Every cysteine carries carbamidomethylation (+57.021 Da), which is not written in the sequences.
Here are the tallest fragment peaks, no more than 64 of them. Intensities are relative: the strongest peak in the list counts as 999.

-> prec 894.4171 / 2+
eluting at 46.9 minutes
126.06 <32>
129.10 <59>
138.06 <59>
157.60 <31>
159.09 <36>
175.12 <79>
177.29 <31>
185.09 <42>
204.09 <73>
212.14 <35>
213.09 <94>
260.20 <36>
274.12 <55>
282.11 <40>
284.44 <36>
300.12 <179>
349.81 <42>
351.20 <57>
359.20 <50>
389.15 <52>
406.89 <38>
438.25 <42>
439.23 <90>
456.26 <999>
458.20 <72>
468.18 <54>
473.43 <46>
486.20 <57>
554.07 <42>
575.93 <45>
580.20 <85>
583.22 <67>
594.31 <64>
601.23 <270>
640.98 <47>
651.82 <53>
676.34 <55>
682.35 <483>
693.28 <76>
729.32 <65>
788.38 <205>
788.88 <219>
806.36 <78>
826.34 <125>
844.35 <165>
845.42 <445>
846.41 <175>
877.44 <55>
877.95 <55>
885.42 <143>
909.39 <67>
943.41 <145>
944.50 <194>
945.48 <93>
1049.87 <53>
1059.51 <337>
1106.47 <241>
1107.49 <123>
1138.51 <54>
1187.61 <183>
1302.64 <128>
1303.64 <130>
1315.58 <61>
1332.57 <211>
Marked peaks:
* 175.12 = y1 +R
* 359.20 = y3 +PS
* 456.26 = y4 +P
* 682.35 = y6 +PE
* 845.42 = y7 +Y
* 1059.51 = y9 +DV
* 1187.61 = y10 +K
* 594.31 = y10++
* 1302.64 = y11 +D
* 651.82 = y11++
* 788.38 = y13++ +SW
* 213.09 = b2 +PD
* 300.12 = b3 +S
* 486.20 = b4 +W
* 601.23 = b5 +D
* 729.32 = b6 +K
* 844.35 = b7 +D
* 943.41 = b8 +V
* 1106.47 = b9 +Y
* 1332.57 = b11 +PE
* 438.25 = y4-H2O
* 439.23 = y4-NH3
* 282.11 = b3-H2O
* 468.18 = b4-H2O
* 583.22 = b5-H2O
* 826.34 = b7-H2O
* 185.09 = a2
* 458.20 = a4
* 885.42 = p-H2O++
* 274.12 = int(SW)
* 389.15 = int(DSW)
* 159.09 = imm(W)
* 788.88 = y13++ isotope
* 1303.64 = y11 isotope
Best match: PDSWDKDVYPEPPSR (0.99)
Chemical formula: C80H114N20O27
Precursor mass error: +1.9 ppm
Intensity explained: 74%
Observed mass: 1786.820 Da
Residues the ladder does not order: P1-D2, P10-E11, P13-S14

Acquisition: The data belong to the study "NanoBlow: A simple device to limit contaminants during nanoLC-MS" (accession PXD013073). Sample organism: Mus musculus. Experimental condition: material: brain tryptic digest; dose: 100 ng peptide injected. The digestion used trypsin. MS instrument: Q Exactive | fragmentation: HCD.